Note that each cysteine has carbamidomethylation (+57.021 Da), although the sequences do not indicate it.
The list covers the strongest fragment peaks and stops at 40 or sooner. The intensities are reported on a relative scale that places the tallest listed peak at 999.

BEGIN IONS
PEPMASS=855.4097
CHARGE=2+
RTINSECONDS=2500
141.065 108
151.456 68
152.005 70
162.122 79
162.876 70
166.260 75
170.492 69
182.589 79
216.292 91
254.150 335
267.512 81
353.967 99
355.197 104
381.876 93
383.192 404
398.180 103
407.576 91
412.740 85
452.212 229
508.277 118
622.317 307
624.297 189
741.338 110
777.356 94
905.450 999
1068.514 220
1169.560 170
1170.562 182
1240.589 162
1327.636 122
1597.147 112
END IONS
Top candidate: [Delta:H(2)C(2)]-GGLESATYPWGGPYTK
Confidence in the match: 85%
Modifications: an acetaldehyde adduct on the N-terminus
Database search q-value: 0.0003
Neutral mass: 1708.805 Da
Order not fixed by the main ion series: G1-G2, P9-W10, P13-K16
Fragment matches:
ion	m/z
b2	141.065
b3	254.150
a4	355.197
b4	383.192
int. PWGG	398.180
b5-H2O	452.212
y4	508.277
y6	622.317
b7-H2O	624.297
y8	905.450
y9	1068.514
y10	1169.560
y10 M+1	1170.562
y11	1240.589
y12	1327.636

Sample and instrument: The biological source of the sample is Flavobacterium johnsoniae UW101. Recorded for this sample: strain: UW101; extract: SDS-PAGE gel bands, trypsin digest. Digestion protease: trypsin. Recorded on Orbitrap Fusion Lumos.